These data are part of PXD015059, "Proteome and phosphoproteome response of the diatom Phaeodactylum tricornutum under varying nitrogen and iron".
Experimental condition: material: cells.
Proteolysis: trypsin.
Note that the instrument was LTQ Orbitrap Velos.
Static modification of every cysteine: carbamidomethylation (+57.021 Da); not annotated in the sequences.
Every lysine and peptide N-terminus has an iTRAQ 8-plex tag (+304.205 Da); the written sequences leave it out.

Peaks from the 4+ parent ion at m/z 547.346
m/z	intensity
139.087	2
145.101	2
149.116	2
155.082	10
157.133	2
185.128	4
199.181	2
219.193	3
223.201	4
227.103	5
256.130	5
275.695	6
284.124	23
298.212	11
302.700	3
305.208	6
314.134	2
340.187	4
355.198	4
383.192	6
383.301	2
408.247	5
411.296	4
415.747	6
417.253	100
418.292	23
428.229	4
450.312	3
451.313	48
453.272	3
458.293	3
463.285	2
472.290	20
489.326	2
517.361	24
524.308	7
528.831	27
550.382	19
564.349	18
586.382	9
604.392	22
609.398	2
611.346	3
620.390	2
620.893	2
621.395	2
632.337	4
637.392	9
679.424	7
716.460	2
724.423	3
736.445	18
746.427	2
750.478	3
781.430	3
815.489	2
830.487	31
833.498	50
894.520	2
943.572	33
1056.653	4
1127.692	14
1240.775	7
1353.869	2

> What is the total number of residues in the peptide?
15 residues in total.

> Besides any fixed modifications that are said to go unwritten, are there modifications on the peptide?
None to report.

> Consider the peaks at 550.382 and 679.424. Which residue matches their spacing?
They sit 129.042 apart, and that matches glutamate (E) (residue mass 129.043).

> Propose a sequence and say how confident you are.
LVSPEILALIPGEVK, 0.99

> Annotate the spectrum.
  155.082 PG internal
  157.133 LA-CO internal
  185.128 LA internal
  227.103 PE internal
  275.695 y2++
  284.124 PGE internal
  298.212 ILA internal
  305.208 intact tag
  314.134 SPE internal
  340.187 PEI internal
  383.192 PGEV internal
  408.247 y5-H2O++
  411.296 ILAL internal
  417.253 y5++
  418.292 b1
  451.313 y1
  517.361 b2
  524.308 PEILA internal
  550.382 y2
  586.382 b3-H2O
  604.392 b3
  637.392 PEILAL internal
  679.424 y3
  736.445 y4
  815.489 y5-H2O
  830.487 b5
  833.498 y5
  943.572 b6
  1056.653 b7
  1127.692 b8
  1240.775 b9